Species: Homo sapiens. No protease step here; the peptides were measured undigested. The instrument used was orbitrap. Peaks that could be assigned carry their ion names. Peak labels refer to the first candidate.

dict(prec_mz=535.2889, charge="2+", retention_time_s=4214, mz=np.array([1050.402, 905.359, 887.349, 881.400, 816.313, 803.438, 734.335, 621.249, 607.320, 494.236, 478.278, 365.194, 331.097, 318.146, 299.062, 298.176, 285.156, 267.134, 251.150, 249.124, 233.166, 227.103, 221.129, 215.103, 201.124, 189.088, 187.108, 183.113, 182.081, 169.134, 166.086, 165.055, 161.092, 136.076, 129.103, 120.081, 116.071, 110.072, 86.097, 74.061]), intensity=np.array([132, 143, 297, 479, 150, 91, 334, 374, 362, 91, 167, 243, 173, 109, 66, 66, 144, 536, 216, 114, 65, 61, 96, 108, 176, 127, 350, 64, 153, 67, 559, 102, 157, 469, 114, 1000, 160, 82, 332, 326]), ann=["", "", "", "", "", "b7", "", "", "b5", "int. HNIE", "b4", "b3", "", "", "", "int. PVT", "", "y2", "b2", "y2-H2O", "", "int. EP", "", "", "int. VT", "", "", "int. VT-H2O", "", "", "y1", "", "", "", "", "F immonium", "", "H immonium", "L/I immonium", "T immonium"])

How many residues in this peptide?
Number of residues: 9.

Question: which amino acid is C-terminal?
Phenylalanine (F).

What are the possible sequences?
IHNIEPVTF (0.99)

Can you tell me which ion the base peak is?
What appears at m/z 120.081 is F immonium, namely the immonium ion of phenylalanine.

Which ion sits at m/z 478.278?
Peak at m/z 478.278, assigned b4: the first 4 residues (IHNI), charge 1+.

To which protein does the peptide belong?
Transcription initiation factor TFIID subunit 3 (TAF3, Q5VWG9), residues 84 to 92.